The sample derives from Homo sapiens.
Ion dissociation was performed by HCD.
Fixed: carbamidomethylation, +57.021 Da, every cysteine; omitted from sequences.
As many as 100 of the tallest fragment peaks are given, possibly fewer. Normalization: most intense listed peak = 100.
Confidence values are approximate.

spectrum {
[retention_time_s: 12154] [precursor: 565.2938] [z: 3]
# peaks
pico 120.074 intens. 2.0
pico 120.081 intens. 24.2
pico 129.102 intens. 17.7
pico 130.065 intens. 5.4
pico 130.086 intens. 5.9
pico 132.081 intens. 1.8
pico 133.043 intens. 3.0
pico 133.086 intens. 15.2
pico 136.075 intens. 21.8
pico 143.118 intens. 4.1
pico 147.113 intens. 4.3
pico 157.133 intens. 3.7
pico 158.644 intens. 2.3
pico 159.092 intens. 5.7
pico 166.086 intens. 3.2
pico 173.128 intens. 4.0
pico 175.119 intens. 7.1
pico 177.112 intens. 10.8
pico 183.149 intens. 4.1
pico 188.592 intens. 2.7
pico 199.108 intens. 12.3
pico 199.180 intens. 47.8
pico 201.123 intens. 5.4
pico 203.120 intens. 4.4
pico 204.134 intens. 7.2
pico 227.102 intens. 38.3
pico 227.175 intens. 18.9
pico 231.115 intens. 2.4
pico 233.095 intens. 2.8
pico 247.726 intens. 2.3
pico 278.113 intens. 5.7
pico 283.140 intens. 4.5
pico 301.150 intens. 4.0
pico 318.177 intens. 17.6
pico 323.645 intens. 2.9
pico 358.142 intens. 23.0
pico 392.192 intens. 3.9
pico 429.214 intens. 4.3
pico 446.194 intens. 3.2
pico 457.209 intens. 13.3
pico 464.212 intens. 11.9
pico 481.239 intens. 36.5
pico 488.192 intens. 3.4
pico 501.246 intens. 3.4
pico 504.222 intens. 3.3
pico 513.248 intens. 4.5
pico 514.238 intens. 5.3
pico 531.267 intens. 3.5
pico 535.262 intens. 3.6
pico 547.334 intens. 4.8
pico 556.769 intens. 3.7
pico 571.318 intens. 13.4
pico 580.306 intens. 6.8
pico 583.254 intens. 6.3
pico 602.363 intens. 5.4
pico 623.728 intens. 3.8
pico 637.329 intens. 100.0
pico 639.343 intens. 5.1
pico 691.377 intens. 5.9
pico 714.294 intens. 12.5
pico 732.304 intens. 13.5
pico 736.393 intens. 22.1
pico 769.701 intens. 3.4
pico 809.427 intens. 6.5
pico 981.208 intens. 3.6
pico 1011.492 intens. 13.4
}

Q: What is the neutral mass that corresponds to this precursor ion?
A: The m/z less the proton mass (1.00728), all multiplied by 3, is 1692.860 Da.

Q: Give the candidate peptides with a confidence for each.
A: ILPEMVGSMVGVYNGK
Posterior probability: 99%

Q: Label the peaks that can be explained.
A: y1 at 147.113; y2 at 204.134; y3 at 318.177; y4 at 481.239; y5 at 580.306; y6 at 637.329; y7 at 736.393; y10 at 1011.492; b2 at 227.175; y1-H2O at 129.102; y1-NH3 at 130.086; y3-NH3 at 301.150; y4-NH3 at 464.212; b8-H2O at 809.427; a2 at 199.180; int. PE-CO at 199.108; int. MV-CO at 203.120; int. PE at 227.102; int. MV at 231.115; int. YN at 278.113; int. PEM at 358.142; int. PEMV at 457.209; Y immonium at 136.075